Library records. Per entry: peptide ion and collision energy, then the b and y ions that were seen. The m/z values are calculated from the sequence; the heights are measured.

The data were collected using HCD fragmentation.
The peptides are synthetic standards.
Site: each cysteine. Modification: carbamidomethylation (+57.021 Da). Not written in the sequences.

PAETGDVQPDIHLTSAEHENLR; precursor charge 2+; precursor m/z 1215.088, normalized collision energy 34
169.097 22 b2
175.119 14 y1
288.203 9 y2
298.140 35 b3
399.187 8 b4
402.246 17 y3
571.236 50 b6
668.347 32 y5
670.304 16 b7
797.390 12 y6
798.363 29 b8
929.974 11 y16++
955.459 35 y8
1056.507 33 y9
1169.591 35 y10
1260.585 13 b12
1306.650 56 y11
1419.734 35 y12
1534.761 11 y13
1631.814 100 y14
1632.786 76 b16
1759.872 14 y15

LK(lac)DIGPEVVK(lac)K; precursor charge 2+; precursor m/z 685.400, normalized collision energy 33
147.113 25 y1
300.174 2 b5++
314.207 53 b2
347.229 65 y2
429.234 96 b3
446.297 33 y3
545.366 15 y4
599.340 4 b5
628.858 10 y10++
771.461 37 y6
825.435 3 b7
828.483 97 y7
924.504 5 b8
941.567 32 y8
1023.572 3 b9
1056.594 100 y9
1256.710 8 y10

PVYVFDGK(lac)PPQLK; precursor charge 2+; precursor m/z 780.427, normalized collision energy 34
147.113 5 y1
197.128 42 b2
260.197 3 y2
360.192 65 b3
459.260 11 b4
485.308 8 y4
582.361 100 y5
650.832 3 b11++
721.356 2 b6
782.477 4 y6
839.499 12 y7
954.525 13 y8
978.493 1 b8
1101.594 27 y9
1200.662 9 y10
1363.726 13 y11

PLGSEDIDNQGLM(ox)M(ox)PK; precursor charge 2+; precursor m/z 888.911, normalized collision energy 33
147.113 88 y1
211.144 69 b2
244.166 100 y2
268.166 51 b3
355.198 30 b4
391.201 33 y3
484.240 17 b5
599.267 74 b6
708.342 43 y6
836.400 24 y7
950.443 22 y8
1065.470 21 y9
1069.480 47 b10
1178.554 24 y10

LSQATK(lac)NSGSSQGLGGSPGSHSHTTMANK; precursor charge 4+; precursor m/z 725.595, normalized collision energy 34
147.113 13 y1
201.123 12 b2
261.156 20 y2
332.193 14 y3
564.281 10 y5
634.296 52 y12++
665.329 11 y6
706.323 15 y14++
734.833 100 y15++
791.376 24 y16++
815.426 11 b7
819.886 67 y17++
889.420 12 y8
1267.585 22 y12

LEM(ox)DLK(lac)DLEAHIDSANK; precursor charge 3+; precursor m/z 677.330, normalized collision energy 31
147.113 27 y1
243.134 100 b2
390.169 9 b3
392.701 6 y7++
419.225 38 y4
428.220 2 y8++
492.741 11 y9++
505.196 19 b4
534.252 25 y5
549.283 24 y10++
606.796 29 y11++
618.280 3 b5
647.336 13 y6
706.854 29 y12++
763.396 15 y13++
784.395 31 y7
806.382 11 b13++
820.910 13 y14++
855.432 26 y8
894.428 16 y15++
933.423 5 b7
958.949 30 y16++
984.474 25 y9
1046.507 3 b8
1097.559 8 y10
1212.585 34 y11
1246.587 2 b10
1383.646 3 b11
1412.702 3 y12

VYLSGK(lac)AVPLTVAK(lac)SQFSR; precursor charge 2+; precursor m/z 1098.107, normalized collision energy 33
175.119 4 y1
262.151 1 y2
263.139 11 b2
376.223 1 b3
409.219 1 y3
537.278 1 y4
624.310 4 y5
720.393 3 b6
791.430 4 b7
824.426 3 y6
890.498 1 b8
895.463 6 y7
994.532 2 y8
1095.579 5 y9
1208.663 2 y10
1305.716 100 y11
1404.785 12 y12
1475.822 14 y13
1675.938 3 y14
1732.959 3 y15
1819.991 3 y16

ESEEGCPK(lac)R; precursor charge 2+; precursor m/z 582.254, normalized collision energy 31
175.119 50 y1
217.082 29 b2
316.663 5 y4++
345.174 1 y5++
346.124 2 b3
375.235 5 y2
409.695 2 y6++
472.288 100 y3
475.167 1 b4
689.340 24 y5
818.383 1 y6
1034.457 1 y8

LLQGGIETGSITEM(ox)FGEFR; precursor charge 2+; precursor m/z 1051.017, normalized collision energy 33
175.119 100 y1
227.175 29 b2
322.187 50 y2
412.255 10 b4
469.277 12 b5
508.251 34 y4
655.320 40 y5
802.355 24 y6
931.398 10 y7
1032.446 35 y8
1145.530 19 y9
1232.562 25 y10
1289.583 44 y11
1390.631 47 y12
1519.673 45 y13
1746.800 13 y16

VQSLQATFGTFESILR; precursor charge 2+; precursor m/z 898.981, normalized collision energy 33
175.119 20 y1
228.134 51 b2
288.203 7 y2
315.166 34 b3
401.287 3 y3
428.250 5 b4
488.319 17 y4
556.309 2 b5
617.362 7 y5
627.346 3 b6
728.394 1 b7
764.430 12 y6
865.478 13 y7
875.462 1 b8
922.499 63 y8
1069.568 64 y9
1170.615 83 y10
1180.600 1 b11
1241.652 100 y11
1369.711 65 y12
1482.795 17 y13
1569.827 48 y14

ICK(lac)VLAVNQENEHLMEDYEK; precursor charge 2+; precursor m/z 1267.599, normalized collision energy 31
147.113 41 y1
276.155 31 y2
439.219 100 y3
474.238 2 b3
554.246 99 y4
683.288 45 y5
814.329 95 y6
839.854 7 y13++
924.907 2 y15++
927.413 64 y7
981.449 27 y16++
1030.983 3 y17++
1064.472 27 y8
1130.025 2 b18++
1131.041 9 y18++
1193.514 31 y9
1211.057 12 y19++
1307.557 41 y10
1436.600 26 y11
1564.658 46 y12
1678.701 85 y13
1777.770 40 y14
1848.807 69 y15
1961.891 39 y16